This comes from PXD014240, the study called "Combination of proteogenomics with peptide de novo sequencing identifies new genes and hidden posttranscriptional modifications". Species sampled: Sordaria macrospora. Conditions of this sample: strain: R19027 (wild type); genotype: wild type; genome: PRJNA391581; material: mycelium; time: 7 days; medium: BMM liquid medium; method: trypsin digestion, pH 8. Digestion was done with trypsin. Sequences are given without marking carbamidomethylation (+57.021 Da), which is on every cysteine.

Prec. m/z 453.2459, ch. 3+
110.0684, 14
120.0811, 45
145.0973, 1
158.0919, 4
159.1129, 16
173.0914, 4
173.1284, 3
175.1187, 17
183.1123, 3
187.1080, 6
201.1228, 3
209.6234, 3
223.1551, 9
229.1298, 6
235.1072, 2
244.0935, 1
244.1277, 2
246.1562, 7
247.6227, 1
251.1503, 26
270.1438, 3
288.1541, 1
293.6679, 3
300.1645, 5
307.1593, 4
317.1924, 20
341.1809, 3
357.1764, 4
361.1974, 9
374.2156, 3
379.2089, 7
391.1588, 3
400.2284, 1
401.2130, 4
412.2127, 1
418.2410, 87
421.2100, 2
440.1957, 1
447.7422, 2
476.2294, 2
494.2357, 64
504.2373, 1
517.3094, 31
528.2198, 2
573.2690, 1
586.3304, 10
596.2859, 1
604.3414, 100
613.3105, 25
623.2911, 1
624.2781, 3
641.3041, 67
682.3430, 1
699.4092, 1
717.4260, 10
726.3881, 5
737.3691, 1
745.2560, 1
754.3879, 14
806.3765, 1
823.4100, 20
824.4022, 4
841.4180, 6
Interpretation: HLQDFLSVTAAR (prob. 99%)
PTMs: none; Calculated monoisotopic mass: 1356.7150 Da; Precursor error: +0.6 ppm; Explained intensity: 94%; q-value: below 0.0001; Organism: Sordaria macrospora; Measured neutral mass: 1356.716 Da; Stretches of unproven order: H1-L2
Fragment ions:
F immonium: 120.0811
TA-CO internal: 145.0973
y1-NH3: 158.0919
SV-CO internal: 159.1129
TA internal: 173.0914
LS-CO internal: 173.1284
y1: 175.1187
LS-H2O internal: 183.1123
SV internal: 187.1080
LS internal: 201.1228
y4²⁺: 209.6234
a2: 223.1551
y2-NH3: 229.1298
QD internal: 244.0935
TAA internal: 244.1277
y2: 246.1562
b4²⁺: 247.6227
b2: 251.1503
SVT-H2O internal: 270.1438
SVT internal: 288.1541
y6-H2O²⁺: 293.6679
y3-NH3: 300.1645
y3: 317.1924
LQD internal: 357.1764
b3-H2O: 361.1974
b3: 379.2089
QDF internal: 391.1588
y4-H2O: 400.2284
y4-NH3: 401.2130
b7-H2O²⁺: 412.2127
y4: 418.2410
b7²⁺: 421.2100
b4-H2O: 476.2294
b4: 494.2357
y5: 517.3094
y6-H2O: 586.3304
y6: 604.3414
a5: 613.3105
b5-H2O: 623.2911
b5-NH3: 624.2781
b5: 641.3041
y7-H2O: 699.4092
y7: 717.4260
a6: 726.3881
b6: 754.3879
b7-H2O: 823.4100
b7: 841.4180